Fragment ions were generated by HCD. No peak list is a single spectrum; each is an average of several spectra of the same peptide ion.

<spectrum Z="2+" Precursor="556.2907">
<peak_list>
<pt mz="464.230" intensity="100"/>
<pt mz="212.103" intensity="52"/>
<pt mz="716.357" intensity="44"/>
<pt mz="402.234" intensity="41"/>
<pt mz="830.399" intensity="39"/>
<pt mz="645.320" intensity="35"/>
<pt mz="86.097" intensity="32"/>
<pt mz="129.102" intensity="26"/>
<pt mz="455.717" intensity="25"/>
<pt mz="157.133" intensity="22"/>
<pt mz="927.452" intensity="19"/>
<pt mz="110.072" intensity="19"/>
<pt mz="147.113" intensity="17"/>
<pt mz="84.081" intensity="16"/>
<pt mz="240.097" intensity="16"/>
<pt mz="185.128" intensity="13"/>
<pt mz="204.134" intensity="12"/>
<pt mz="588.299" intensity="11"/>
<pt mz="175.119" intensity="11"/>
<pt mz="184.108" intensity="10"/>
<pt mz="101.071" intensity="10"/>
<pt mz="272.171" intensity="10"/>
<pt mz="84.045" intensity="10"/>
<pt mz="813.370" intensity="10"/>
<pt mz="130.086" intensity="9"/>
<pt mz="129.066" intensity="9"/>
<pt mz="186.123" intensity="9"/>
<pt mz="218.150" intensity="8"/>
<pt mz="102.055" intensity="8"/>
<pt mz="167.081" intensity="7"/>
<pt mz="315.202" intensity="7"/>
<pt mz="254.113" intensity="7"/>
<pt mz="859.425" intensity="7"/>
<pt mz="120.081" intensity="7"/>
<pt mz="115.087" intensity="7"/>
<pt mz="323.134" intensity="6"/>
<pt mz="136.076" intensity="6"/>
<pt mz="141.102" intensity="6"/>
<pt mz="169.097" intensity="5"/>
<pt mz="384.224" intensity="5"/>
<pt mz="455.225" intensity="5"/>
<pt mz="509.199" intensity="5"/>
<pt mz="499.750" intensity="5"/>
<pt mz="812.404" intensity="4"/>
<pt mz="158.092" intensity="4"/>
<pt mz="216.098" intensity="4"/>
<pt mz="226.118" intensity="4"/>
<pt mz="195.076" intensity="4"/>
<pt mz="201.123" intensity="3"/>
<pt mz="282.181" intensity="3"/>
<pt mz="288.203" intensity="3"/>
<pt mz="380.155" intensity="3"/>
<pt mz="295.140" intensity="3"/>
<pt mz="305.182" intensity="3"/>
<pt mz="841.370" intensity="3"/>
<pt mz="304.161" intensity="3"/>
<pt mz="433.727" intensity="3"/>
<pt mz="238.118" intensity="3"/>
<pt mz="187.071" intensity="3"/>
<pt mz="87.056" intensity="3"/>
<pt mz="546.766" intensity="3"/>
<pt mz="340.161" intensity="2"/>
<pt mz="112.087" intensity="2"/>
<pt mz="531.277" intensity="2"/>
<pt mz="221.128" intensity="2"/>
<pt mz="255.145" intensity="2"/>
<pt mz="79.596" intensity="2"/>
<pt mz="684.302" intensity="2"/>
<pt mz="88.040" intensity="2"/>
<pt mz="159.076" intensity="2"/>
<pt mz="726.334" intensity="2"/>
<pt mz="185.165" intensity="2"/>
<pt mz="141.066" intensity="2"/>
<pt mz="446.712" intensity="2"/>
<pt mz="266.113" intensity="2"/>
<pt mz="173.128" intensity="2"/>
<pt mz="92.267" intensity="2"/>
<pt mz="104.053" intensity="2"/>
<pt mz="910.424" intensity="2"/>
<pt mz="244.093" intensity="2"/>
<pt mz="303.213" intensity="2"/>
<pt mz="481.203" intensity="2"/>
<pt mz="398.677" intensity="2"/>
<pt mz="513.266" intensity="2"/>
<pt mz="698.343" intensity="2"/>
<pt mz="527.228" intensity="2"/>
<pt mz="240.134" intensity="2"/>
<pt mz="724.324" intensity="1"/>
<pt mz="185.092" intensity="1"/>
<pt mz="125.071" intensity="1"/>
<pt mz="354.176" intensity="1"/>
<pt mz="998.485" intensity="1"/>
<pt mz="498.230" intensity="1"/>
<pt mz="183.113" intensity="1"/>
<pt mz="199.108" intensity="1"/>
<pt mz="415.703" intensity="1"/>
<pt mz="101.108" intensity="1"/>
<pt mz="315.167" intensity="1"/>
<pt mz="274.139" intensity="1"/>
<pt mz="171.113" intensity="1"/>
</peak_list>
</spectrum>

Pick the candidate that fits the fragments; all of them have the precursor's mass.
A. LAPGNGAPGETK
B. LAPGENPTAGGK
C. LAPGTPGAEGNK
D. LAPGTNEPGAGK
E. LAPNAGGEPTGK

E (LAPNAGGEPTGK).

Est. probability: 99%
Ion assignments: {"y10^2": 464.230, "internal PN": 212.103, "y8": 716.357, "y4": 402.234, "y9": 830.399, "y7": 645.320, "Imm-L/I": 86.097, "y1-18": 129.102, "y10-17^2": 455.717, "a2": 157.133, "y10": 927.452, "y1": 147.113, "Imm-K-17": 84.081, "b2": 185.128, "y2": 204.134, "y6": 588.299, "internal PN-28": 184.108, "internal AG-28": 101.071, "Imm-E-18": 84.045, "y9-17": 813.370, "y1-17": 130.086, "internal AG": 129.066, "y2-18": 186.123, "Imm-E": 102.055, "internal AP-28": 141.102, "internal AP": 169.097, "y4-18": 384.224, "y10-18^2": 455.225, "y11^2": 499.750, "b3": 282.181, "y3": 305.182, "internal GE": 187.071, "Imm-N": 87.056, "internal PNAG": 340.161, "y5": 531.277, "internal TG": 159.076, "internal TG-18": 141.066, "y10-17": 910.424, "internal GGE": 244.093, "y5-18": 513.266, "y8-18": 698.343, "internal APNA": 354.176, "y11": 998.485, "internal PT": 199.108, "y9^2": 415.703, "Imm-K": 101.108, "internal PT-28": 171.113}